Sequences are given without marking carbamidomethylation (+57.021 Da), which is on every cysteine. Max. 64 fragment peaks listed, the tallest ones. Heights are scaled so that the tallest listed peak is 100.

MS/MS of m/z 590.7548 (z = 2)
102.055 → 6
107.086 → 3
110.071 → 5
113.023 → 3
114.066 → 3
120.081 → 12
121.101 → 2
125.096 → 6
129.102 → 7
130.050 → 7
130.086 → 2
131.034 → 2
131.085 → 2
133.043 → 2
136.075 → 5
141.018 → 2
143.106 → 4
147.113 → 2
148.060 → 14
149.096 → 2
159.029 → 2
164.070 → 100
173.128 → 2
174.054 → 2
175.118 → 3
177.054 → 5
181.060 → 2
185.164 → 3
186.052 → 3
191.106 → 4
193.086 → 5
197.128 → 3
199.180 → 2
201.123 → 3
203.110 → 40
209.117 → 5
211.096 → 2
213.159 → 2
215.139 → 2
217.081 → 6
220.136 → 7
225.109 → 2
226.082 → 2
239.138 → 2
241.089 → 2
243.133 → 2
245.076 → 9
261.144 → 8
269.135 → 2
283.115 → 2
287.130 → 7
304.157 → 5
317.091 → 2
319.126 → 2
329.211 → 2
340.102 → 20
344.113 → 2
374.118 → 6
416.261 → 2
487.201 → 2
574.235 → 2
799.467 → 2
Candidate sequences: {"DEELSCSVLE": 0.90}
Modified residues: only the fixed ones
Formula: C47H77N11O22S
Calculated mass: 1179.4965 Da
Intensity explained: 17%
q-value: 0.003
Neutral mass: 1179.495 Da
Fragment matches:
102.06: Imm-E
130.05: y1-H2O
133.04: Imm-C(cam)
148.06: y1
217.08: a2
243.13: y2-H2O
245.08: b2
261.14: y2
374.12: b3
487.20: b4
574.24: b5

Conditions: The biological material was derived from Rattus norvegicus. Protease: trypsin.